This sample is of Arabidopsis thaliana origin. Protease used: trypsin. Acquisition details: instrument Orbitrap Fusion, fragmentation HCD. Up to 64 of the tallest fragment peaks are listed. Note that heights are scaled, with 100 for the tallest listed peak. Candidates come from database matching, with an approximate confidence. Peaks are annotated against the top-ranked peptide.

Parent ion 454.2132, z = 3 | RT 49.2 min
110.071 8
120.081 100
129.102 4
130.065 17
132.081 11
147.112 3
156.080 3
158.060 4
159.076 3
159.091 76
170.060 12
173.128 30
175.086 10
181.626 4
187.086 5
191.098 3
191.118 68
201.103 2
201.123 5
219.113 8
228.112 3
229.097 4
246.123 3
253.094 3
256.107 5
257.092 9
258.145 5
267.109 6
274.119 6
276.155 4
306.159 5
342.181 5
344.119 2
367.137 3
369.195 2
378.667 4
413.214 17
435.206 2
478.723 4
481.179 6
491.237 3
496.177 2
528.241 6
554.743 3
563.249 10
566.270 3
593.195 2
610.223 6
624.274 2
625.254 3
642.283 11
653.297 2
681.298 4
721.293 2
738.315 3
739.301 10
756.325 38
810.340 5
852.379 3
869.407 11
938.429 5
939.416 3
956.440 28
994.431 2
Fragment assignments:
ion	m/z
F immonium	120.081
W immonium	159.091
a(2)	191.118
y(6)	756.325
SI-28 internal	173.128
y(8)	956.440
y(3)	413.214
y(7)	869.407
y(5)	642.283
y(6)-17	739.301
y(9)-17^2+	563.249
H immonium	110.071
b(2)	219.113
NNDH internal	481.179
HE internal	267.109
WS internal	274.119
y(4)	528.241
y(8)-18	938.429
y(4)-17^2+	256.107
y(2)-18	258.145
SI internal	201.123
y(8)^2+	478.723
y(2)	276.155
y(6)^2+	378.667
y(1)-18	129.102
y(1)	147.112
y(8)-17	939.416
y(6)-18	738.315
WS-28 internal	246.123
y(5)-17	625.254
y(7)-17	852.379
NDH internal	367.137
DH internal	253.094
y(7)^2+	435.206
b(2)-18	201.103
NDHE internal	496.177
NND internal	344.119
y(5)-18	624.274
Possible identities:
1. AFWSINNDHEK (0.99)
Modifications: none | Elemental formula: C61H85N17O19 | Theoretical neutral mass: 1359.6208 Da | Precursor error: -2.2 ppm | Intensity explained: 79% | Bonds covered: 9 of 10 | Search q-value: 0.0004 | Neutral mass: 1359.618 Da